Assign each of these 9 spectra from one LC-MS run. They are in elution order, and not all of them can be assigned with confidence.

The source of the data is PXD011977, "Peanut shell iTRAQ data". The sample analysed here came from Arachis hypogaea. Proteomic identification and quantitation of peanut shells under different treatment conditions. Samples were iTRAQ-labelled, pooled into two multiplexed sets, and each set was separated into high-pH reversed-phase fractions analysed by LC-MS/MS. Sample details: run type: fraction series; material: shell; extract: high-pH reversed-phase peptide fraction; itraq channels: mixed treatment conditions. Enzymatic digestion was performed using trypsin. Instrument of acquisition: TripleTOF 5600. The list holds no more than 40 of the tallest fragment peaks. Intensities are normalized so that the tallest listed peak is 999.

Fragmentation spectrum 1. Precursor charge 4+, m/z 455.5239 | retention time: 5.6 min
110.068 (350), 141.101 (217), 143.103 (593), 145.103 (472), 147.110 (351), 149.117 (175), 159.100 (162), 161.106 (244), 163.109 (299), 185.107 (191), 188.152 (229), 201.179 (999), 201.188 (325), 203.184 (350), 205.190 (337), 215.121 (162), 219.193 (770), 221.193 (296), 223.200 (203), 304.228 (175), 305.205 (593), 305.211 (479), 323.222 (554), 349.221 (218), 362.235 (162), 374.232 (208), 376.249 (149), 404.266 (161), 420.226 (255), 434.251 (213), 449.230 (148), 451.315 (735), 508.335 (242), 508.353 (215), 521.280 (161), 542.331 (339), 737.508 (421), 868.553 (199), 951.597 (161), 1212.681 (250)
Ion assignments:
y1 451.315
y2 508.335
b1 737.508
b2 868.553
b4(2+) 542.331
b5 1212.681
b3-18 951.597
cleaved tag 305.211
Best match: (+304.21)-K(+304.21)MTNEVGK(+304.21)
Posterior probability: 90%
Other contenders: nothing close
Theoretical neutral mass: 1818.0801 Da | Backbone bonds with an ion: 6 of 7 | Taxon: Arachis hypogaea

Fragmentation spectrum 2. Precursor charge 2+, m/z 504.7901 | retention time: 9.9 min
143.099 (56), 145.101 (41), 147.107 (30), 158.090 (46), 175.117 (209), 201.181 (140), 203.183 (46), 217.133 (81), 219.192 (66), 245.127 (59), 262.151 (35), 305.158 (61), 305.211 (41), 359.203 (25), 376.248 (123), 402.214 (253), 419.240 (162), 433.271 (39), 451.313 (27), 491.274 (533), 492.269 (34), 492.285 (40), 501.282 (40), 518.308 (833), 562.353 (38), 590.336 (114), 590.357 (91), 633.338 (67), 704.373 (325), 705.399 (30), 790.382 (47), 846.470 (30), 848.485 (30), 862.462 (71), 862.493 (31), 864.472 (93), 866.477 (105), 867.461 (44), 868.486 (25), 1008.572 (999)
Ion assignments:
y1 175.117
y2 262.151
y6 633.338
b1 376.248
b2 433.271
y1-17 158.090
y2-17 245.127
y4-18 402.214
cleaved tag 305.211
Best match: (+304.21)-AGRASSR
Posterior probability: 65%
Other contenders: nothing close

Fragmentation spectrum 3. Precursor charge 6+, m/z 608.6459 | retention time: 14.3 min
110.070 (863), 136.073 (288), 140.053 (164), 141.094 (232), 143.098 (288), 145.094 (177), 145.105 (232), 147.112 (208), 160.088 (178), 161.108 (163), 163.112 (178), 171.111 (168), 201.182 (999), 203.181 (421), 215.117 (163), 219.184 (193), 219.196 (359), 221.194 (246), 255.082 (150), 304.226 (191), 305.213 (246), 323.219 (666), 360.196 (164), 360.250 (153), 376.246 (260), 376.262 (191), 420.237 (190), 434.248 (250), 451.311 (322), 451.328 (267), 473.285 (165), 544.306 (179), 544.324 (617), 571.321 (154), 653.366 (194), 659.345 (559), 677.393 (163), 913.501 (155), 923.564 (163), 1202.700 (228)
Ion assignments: none
Best match: unassigned

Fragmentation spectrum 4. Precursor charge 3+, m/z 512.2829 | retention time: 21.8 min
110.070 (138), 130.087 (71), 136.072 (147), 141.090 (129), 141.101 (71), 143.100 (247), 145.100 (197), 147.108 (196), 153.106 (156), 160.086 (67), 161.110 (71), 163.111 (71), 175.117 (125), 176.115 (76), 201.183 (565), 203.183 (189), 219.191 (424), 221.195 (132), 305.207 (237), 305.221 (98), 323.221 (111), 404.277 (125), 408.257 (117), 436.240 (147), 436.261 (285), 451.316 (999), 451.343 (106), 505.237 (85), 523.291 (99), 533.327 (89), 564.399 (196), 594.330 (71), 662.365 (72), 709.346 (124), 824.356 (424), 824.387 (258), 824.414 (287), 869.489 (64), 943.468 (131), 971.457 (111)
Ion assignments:
y1 451.316
y2 564.399
b1 436.261
b2 523.291
b3 594.330
b4 709.346
b5 824.387
b6 971.457
a1 408.257
Best match: (+304.21)-MSADDFIK(+304.21)
Posterior probability: 95%
Other contenders: nothing close
Theoretical neutral mass: 1533.8322 Da | Backbone bonds with an ion: 7 of 7

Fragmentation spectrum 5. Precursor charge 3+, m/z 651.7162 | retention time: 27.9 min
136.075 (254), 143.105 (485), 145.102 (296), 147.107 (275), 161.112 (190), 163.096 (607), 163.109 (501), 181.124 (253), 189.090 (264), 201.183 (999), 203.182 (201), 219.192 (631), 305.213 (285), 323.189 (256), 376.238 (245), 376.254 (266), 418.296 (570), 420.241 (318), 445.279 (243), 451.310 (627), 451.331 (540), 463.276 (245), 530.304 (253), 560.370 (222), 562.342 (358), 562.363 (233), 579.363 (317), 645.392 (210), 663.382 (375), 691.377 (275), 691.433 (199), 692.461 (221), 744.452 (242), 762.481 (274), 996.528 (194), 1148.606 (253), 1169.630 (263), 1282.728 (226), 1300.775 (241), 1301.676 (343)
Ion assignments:
y1 451.310
y3 692.461
b1 376.254
b2 463.276
b3 562.342
b5 762.481
b8 1148.606
b2-18 445.279
b4-18 645.392
b5-18 744.452
cleaved tag 305.213
Best match: (+304.21)-ASVTVEEQLLQK(+304.21)
Posterior probability: 65%
Other contenders: nothing close

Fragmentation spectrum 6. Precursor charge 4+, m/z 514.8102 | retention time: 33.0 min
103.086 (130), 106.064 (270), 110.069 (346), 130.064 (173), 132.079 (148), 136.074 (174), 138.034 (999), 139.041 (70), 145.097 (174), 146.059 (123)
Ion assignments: none
Best match: no confident match

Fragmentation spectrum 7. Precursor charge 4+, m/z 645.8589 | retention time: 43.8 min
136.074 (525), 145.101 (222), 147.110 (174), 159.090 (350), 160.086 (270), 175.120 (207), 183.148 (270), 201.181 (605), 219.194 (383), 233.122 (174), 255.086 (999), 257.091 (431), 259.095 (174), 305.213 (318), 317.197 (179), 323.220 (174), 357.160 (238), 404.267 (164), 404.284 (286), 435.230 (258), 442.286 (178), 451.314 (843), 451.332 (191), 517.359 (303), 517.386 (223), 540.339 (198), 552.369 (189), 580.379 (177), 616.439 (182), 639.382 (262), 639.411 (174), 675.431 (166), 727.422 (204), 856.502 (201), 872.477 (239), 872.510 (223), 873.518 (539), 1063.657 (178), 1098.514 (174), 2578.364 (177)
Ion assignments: none
Best match: no peptide assigned

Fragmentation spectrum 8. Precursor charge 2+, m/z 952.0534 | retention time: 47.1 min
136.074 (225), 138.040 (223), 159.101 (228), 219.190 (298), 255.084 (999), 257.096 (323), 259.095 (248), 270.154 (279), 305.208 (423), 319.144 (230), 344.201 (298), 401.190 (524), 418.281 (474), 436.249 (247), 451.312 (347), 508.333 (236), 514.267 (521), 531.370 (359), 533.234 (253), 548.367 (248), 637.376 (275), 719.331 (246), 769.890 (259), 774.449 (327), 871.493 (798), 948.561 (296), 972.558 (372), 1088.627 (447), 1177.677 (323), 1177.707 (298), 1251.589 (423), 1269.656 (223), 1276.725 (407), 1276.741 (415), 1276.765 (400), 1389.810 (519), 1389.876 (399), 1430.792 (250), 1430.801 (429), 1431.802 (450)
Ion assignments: none
Best match: no peptide assigned

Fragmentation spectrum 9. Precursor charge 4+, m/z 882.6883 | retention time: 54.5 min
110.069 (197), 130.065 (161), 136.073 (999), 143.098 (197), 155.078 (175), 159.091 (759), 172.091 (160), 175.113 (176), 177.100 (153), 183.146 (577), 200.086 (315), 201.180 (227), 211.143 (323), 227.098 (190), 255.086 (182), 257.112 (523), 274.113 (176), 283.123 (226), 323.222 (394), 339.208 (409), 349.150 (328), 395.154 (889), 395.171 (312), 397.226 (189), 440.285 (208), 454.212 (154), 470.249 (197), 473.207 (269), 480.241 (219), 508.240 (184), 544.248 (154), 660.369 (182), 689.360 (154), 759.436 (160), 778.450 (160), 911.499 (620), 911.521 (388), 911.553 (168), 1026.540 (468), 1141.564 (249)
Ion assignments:
y7 1026.540
b5 911.521
immonium H 110.069
immonium Y 136.073
Best match: (+304.21)-IHQDLADTC(+57.02)SSNEYMLRYLC(+57.02)SSGAK(+304.21)
Posterior probability: 50%
Other contenders: nothing close